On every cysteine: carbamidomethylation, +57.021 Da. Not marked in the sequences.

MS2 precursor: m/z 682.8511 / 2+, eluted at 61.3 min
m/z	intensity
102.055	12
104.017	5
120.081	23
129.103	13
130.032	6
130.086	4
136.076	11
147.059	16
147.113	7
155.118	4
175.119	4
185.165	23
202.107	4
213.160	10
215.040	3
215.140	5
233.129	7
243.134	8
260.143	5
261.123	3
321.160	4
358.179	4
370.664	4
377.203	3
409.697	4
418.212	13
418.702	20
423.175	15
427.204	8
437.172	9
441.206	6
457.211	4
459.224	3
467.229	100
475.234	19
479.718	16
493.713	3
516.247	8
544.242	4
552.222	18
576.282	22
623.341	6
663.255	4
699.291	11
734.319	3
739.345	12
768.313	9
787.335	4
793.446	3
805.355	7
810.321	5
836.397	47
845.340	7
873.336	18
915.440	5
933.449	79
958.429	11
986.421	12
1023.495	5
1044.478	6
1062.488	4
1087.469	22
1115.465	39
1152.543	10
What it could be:
1. VLEDDGIFVETK [90%]
PTMs: none
Monoisotopic mass: 1363.6871 Da
Mass error: +0.4 ppm
Share of listed intensity explained: 15%
Cleavages seen: 6 of 11
Protein: Imm downregulated 15 (Esi_0008_0225, D7G761)
Protein positions: 134-145
Precursor neutral mass: 1363.688 Da
Labelled peaks: {"Imm-E": 102.06, "Imm-F": 120.08, "y1-H2O": 129.10, "y1-NH3": 130.09, "y1": 147.11, "a2": 185.17, "b2": 213.16, "y3": 377.20, "y5": 623.34, "y7": 793.45, "y9": 1023.50, "y10": 1152.54}

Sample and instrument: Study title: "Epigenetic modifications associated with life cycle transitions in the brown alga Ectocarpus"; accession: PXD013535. organism=Ectocarpus siliculosus. Sample details: strain: Ec32; material: histones from isolated nuclei; extract: acid-extracted histones, SDS-PAGE gel band, protease digest. Digestion of the proteins employed trypsin. Setup: Q Exactive HF-X, HCD.